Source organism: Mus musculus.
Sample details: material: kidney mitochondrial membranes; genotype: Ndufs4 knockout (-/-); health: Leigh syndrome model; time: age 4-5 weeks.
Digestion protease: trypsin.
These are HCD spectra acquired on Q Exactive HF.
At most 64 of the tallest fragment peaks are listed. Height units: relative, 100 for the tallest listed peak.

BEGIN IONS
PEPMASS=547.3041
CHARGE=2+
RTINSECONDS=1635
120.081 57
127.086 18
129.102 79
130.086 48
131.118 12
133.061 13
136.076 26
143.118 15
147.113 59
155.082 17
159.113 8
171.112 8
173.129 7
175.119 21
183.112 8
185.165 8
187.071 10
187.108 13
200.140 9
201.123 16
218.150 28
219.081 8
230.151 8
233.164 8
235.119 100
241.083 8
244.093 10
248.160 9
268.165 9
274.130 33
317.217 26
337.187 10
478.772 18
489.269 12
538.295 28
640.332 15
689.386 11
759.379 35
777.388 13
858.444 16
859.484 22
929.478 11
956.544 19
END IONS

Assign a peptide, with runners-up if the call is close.
HPGLSIGDVAK (prob. 99%)

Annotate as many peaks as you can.
147.113 is y1 | 218.150 is y2 | 317.217 is y3 | 489.269 is y5 | 689.386 is y7 | 859.484 is y9 | 956.544 is y10 | 478.772 is y10²⁺ | 235.119 is b2 | 777.388 is b8 | 129.102 is y1-H2O | 130.086 is y1-NH3 | 200.140 is y2-H2O | 201.123 is y2-NH3 | 274.130 is b3-H2O | 759.379 is b8-H2O | 858.444 is b9-H2O | 929.478 is b10-H2O | 538.295 is p-H2O²⁺ | 127.086 is int. PG-CO | 143.118 is int. GL-CO | 155.082 is int. PG | 171.112 is int. GL | 268.165 is int. PGL

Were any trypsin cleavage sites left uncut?
Zero.

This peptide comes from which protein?
High mobility group protein B1 (Hmgb1, P63158), residues 117 to 127.

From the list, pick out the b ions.
b2 and b8.